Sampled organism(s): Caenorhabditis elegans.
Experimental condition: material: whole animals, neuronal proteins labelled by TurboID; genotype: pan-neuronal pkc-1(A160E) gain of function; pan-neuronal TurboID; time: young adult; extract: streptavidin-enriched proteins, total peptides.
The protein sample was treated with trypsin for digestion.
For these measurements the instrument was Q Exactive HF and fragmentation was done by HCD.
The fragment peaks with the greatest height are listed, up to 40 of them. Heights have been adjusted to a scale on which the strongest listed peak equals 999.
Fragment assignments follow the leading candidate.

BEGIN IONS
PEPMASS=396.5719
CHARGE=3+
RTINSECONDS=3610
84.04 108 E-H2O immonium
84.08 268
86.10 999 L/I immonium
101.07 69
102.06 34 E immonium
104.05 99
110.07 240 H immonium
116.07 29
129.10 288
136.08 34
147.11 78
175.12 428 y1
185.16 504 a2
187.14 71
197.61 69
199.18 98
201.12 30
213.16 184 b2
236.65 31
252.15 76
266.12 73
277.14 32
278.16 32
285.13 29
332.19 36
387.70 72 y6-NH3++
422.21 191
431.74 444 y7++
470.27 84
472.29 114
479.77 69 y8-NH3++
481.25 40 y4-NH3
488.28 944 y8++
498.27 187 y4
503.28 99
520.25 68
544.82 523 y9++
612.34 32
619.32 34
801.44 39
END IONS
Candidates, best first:
#1 VLIAHRPPER - 99%
PTMs: none | Monoisotopic mass: 1186.6935 Da | Mass error: +0.3 ppm | Matched intensity: 69% | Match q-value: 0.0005 | From protein: Phosphoenolpyruvate carboxykinase [GTP] (pck-2, O02286) | Residues: 248-257 | Neutral mass: 1186.694 Da | Residues whose order the peaks leave open: A4-R6, P7-E9